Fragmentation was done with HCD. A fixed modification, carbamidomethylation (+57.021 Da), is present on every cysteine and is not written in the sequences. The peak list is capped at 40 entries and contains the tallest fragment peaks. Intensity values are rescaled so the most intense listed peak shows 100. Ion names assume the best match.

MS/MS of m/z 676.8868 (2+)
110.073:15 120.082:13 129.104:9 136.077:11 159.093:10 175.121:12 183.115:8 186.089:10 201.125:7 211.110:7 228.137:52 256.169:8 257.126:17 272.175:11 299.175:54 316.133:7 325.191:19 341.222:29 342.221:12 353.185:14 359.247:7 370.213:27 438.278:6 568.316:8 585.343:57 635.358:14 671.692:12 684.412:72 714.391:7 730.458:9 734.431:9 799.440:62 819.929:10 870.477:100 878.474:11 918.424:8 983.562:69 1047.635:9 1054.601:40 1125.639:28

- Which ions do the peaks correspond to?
  175.121,y1 +R
359.247,y3 +LA
585.343,y5 +PE
684.412,y6 +V
799.440,y7 +D
870.477,y8 +A
983.562,y9 +L
1054.601,y10 +A
1125.639,y11 +A
228.137,b2 +LN
299.175,b3 +A
370.213,b4 +A
342.221,y3-NH3
568.316,y5-NH3
211.110,b2-NH3
353.185,b4-NH3
186.089,int(NA)
256.169,int(AAL)
257.126,int(NAA)

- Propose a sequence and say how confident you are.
  LNAALADVPELAR
Certainty: 99%